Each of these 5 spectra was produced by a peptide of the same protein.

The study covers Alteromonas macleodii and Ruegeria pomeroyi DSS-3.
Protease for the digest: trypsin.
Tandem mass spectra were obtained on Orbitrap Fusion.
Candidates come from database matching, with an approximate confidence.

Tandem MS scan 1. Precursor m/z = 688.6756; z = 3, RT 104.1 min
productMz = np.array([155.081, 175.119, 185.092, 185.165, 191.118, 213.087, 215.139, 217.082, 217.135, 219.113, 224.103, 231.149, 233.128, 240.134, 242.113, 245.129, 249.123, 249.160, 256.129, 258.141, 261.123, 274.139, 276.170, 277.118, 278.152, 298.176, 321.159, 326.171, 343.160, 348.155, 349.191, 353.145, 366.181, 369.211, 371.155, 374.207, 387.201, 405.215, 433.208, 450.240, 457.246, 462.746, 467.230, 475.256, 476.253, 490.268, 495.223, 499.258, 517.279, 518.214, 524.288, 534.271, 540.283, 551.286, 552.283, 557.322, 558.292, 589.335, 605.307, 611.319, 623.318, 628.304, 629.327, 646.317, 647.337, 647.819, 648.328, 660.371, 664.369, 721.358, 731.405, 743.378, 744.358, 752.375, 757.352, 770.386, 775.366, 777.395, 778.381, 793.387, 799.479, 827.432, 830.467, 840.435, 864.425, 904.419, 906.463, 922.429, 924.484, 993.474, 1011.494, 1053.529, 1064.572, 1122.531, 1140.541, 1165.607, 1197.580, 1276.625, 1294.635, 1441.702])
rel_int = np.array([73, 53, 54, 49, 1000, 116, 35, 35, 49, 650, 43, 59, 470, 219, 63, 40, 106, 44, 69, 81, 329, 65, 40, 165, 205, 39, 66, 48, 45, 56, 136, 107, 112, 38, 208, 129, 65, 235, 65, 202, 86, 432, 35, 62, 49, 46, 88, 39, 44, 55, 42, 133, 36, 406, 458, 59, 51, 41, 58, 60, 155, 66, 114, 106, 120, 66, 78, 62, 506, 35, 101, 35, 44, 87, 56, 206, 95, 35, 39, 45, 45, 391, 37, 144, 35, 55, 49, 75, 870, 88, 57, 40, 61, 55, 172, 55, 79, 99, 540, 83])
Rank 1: FAFEKFPGSEPYLTTAMK
How sure: 99%
Peaks accounted for: 155.081 PG internal | 191.118 a2 | 215.139 LT internal | 217.082 SE internal | 217.135 FP-CO internal | 219.113 b2 | 224.103 PGS-H2O internal | 242.113 PGS internal | 245.129 FP internal | 249.123 FE-CO internal | 256.129 TTA-H2O internal | 261.123 y2-NH3 | 274.139 TTA internal | 276.170 KF internal | 277.118 FE internal | 278.152 y2 | 348.155 AFE internal | 349.191 y3 | 366.181 b3 | 371.155 PGSE internal | 374.207 PYL internal | 405.215 y7-H2O²⁺ | 433.208 y4-NH3 | 450.240 y4 | 462.746 y8²⁺ | 467.230 a4 | 475.256 PYLT internal | 476.253 AFEK internal | 495.223 b4 | 551.286 y5 | 552.283 FEKF internal | 605.307 b5-H2O | 623.318 b5 | 647.337 y6-NH3 | 647.819 y12²⁺ | 664.369 y6 | 721.358 y13²⁺ | 752.375 b6-H2O | 770.386 b6 | 827.432 y7 | 924.484 y8 | 993.474 b9-H2O | 1011.494 b9 | 1053.529 y9 | 1122.531 b10-H2O | 1140.541 b10 | 1197.580 y11 | 1276.625 y12-H2O | 1294.635 y12 | 1441.702 y13

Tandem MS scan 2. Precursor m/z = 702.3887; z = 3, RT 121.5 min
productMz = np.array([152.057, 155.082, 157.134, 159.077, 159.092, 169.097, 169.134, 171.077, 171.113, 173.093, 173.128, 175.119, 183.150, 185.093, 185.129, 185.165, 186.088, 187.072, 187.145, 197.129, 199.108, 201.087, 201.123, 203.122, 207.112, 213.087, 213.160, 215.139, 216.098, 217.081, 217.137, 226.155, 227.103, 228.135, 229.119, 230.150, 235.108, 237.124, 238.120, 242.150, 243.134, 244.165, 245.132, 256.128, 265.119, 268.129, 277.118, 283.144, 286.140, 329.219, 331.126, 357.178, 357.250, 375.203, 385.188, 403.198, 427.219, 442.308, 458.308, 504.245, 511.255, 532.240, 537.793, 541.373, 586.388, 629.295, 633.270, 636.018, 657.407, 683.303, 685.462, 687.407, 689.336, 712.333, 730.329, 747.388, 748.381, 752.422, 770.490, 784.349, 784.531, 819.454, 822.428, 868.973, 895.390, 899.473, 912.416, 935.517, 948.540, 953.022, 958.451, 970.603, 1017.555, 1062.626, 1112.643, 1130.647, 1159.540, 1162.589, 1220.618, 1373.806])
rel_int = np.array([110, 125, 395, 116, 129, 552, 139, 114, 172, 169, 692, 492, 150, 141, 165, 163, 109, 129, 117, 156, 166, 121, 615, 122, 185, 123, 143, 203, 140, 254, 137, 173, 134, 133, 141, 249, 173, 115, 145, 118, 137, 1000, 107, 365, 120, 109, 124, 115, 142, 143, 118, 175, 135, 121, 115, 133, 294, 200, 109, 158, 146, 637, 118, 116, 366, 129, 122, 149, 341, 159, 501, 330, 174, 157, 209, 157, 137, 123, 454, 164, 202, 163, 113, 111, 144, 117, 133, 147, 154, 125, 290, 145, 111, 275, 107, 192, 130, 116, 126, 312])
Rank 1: VTPASFEPTIDYVVTKIPK
How sure: 99%
Peaks accounted for: 173.128 a2 | 201.123 b2 | 226.155 y2-H2O | 238.120 PAS-H2O internal | 244.165 y2 | 256.128 PAS internal | 329.219 VTK internal | 357.178 TPAS internal | 357.250 y3 | 403.198 PASF internal | 427.219 PTID internal | 532.240 PASFE internal | 586.388 y5 | 629.295 PASFEP internal | 685.462 y6 | 687.407 y12²⁺ | 784.531 y7 | 868.973 y15²⁺ | 953.022 y17²⁺ | 1062.626 y9 | 1373.806 y12
Apparently also in the isolation window: TNDEAGDGTTTATVLAQAIVR (3+), giving 175.119 y1 | 216.098 b2 | 331.126 b3 | 458.308 y4 | 657.407 y6 | 770.490 y7 | 970.603 y9

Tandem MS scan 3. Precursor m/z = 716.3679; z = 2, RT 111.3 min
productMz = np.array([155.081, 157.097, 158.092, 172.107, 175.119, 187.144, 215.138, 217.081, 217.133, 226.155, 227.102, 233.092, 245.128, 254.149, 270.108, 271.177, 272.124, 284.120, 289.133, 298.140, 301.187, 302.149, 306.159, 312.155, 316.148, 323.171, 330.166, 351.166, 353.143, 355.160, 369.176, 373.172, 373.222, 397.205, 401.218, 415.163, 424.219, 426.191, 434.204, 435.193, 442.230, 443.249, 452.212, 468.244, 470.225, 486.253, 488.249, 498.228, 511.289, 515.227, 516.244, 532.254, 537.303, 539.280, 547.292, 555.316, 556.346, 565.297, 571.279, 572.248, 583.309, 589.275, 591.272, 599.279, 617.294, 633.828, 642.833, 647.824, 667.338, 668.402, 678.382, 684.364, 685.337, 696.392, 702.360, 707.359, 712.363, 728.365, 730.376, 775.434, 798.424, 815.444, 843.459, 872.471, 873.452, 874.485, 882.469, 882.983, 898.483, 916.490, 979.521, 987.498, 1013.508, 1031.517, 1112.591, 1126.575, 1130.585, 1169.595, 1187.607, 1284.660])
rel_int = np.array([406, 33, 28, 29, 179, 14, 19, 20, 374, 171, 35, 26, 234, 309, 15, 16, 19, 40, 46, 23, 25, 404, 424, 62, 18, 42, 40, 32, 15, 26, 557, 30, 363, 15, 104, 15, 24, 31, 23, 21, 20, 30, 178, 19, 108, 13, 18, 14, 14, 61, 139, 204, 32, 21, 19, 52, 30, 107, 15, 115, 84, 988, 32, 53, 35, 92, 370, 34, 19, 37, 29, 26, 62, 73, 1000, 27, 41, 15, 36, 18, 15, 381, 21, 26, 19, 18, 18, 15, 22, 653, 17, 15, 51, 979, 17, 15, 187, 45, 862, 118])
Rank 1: FPGVDTILGPEMR
How sure: 99%
Peaks accounted for: 155.081 PG internal | 157.097 GV internal | 158.092 y1-NH3 | 175.119 y1 | 187.144 TI-CO internal | 215.138 TI internal | 217.081 DT internal | 217.133 a2 | 227.102 PE internal | 245.128 b2 | 254.149 PGV internal | 272.124 GVD internal | 289.133 y2-NH3 | 298.140 VDT-H2O internal | 302.149 b3 | 306.159 y2 | 312.155 DTI-H2O internal | 316.148 VDT internal | 330.166 DTI internal | 369.176 PGVD internal | 373.172 GVDT internal | 373.222 a4 | 397.205 LGPE internal | 401.218 b4 | 415.163 GPEM internal | 443.249 DTIL internal | 470.225 PGVDT internal | 488.249 a5 | 515.227 y4-NH3 | 516.244 b5 | 532.254 y4 | 572.248 y5-NH3 | 583.309 PGVDTI internal | 589.275 y5 | 599.279 b6-H2O | 617.294 b6 | 633.828 y12-H2O²⁺ | 642.833 y12²⁺ | 685.337 y6-NH3 | 702.360 y6 | 707.359 precursor-H2O²⁺ | 712.363 b7-H2O | 730.376 b7 | 798.424 y7-NH3 | 815.444 y7 | 843.459 b8 | 882.469 b9-H2O | 898.483 y8-H2O | 916.490 y8 | 979.521 b10-H2O | 1013.508 y9-H2O | 1031.517 y9 | 1126.575 b11 | 1130.585 y10 | 1169.595 y11-H2O | 1187.607 y11 | 1284.660 y12

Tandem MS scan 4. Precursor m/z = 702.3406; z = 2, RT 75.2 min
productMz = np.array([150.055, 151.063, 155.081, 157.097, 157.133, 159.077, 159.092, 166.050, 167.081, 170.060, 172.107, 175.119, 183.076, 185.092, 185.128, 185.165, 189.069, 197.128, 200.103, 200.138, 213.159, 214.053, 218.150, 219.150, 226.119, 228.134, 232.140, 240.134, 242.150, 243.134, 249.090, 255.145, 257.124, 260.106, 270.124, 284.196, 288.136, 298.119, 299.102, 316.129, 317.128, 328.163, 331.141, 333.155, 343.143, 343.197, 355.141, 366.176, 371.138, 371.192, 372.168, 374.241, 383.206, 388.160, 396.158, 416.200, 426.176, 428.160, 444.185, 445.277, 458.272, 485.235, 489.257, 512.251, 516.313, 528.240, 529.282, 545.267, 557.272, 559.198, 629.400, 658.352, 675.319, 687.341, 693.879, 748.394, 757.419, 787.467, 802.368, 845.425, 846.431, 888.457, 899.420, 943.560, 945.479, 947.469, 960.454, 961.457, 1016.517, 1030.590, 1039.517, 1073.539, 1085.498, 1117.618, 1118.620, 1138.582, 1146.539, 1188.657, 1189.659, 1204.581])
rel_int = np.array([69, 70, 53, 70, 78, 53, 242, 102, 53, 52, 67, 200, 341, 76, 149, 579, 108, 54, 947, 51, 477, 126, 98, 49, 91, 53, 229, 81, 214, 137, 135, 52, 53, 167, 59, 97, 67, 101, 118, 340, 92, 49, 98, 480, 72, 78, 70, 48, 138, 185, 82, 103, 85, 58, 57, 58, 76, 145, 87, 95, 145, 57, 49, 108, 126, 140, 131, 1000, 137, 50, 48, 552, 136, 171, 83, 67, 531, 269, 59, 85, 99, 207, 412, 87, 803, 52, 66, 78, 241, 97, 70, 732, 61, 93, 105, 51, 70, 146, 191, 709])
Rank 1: AQMGAGMVLPSEGR
How sure: 99%
Peaks accounted for: 157.097 PS-CO internal | 167.081 PS-H2O internal | 172.107 a2 | 175.119 y1 | 183.076 b2-NH3 | 185.092 PS internal | 189.069 MG internal | 200.103 b2 | 232.140 y2 | 260.106 QM internal | 288.136 GMV internal | 317.128 QMG internal | 331.141 b3 | 371.138 b4-NH3 | 388.160 b4 | 528.240 y5-NH3 | 545.267 y5 | 658.352 y6 | 757.419 y7 | 888.457 y8 | 945.479 y9 | 1016.517 y10 | 1073.539 y11 | 1204.581 y12
Apparently also in the isolation window: LVASSGVGTIAAGVAK (2+), giving 213.159 b2 | 218.150 y2 | 284.196 b3 | 374.241 y4 | 445.277 y5 | 516.313 y6 | 629.400 y7 | 787.467 y9 | 943.560 y11 | 1030.590 y12 | 1117.618 y13 | 1188.657 y14

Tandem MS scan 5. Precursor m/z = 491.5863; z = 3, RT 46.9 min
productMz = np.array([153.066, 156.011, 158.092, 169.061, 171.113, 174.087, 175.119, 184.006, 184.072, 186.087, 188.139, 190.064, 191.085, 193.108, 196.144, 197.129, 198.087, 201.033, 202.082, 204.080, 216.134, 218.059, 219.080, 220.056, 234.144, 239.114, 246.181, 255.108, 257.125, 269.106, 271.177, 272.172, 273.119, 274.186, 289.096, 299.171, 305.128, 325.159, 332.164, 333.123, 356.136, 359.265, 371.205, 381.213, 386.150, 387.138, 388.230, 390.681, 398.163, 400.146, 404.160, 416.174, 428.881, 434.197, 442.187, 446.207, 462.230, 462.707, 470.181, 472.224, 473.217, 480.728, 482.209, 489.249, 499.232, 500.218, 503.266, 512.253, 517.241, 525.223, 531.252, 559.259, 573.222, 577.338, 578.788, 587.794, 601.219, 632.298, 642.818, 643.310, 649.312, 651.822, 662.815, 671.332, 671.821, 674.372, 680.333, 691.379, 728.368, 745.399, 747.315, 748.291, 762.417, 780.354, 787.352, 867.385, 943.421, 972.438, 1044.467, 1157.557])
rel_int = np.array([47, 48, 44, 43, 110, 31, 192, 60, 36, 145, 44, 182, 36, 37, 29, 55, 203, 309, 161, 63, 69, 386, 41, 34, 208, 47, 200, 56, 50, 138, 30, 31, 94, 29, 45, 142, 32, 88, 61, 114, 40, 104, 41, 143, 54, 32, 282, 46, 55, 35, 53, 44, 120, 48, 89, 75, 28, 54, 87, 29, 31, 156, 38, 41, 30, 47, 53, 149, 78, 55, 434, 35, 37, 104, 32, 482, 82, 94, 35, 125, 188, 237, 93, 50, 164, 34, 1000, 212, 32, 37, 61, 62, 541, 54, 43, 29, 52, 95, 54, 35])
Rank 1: LGQLTGRDEDNVR
How sure: 99%
Peaks accounted for: 158.092 y1-NH3 | 171.113 b2 | 175.119 y1 | 271.177 a3 | 274.186 y2 | 299.171 b3 | 371.205 y3-NH3 | 388.230 y3 | 480.728 y8²⁺ | 531.252 y9²⁺ | 578.788 y10-H2O²⁺ | 587.794 y10²⁺ | 632.298 y5 | 642.818 y11-H2O²⁺ | 643.310 y11-NH3²⁺ | 651.822 y11²⁺ | 671.332 y12-H2O²⁺ | 671.821 y12-NH3²⁺ | 680.333 y12²⁺ | 943.421 y8-NH3 | 1044.467 y9-NH3 | 1157.557 y10-NH3
Apparently also in the isolation window: GC(+57.02)ANSMLVK (2+), giving 218.059 b2 | 246.181 y2 | 289.096 b3 | 359.265 y3 | 577.338 y5 | 691.379 y6 | 762.417 y7

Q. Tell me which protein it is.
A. Carbamoyl phosphate synthase large chain (carB, Q5LUX9, Ruegeria pomeroyi).

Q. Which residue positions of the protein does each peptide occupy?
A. VTPASFEPTIDYVVTKIPK (355-373), FAFEKFPGSEPYLTTAMK (374-391), LGQLTGRDEDNVR (523-535), FPGVDTILGPEMR (952-964), AQMGAGMVLPSEGR (983-996).

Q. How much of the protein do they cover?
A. 77 of the 1122 residues, or 7%.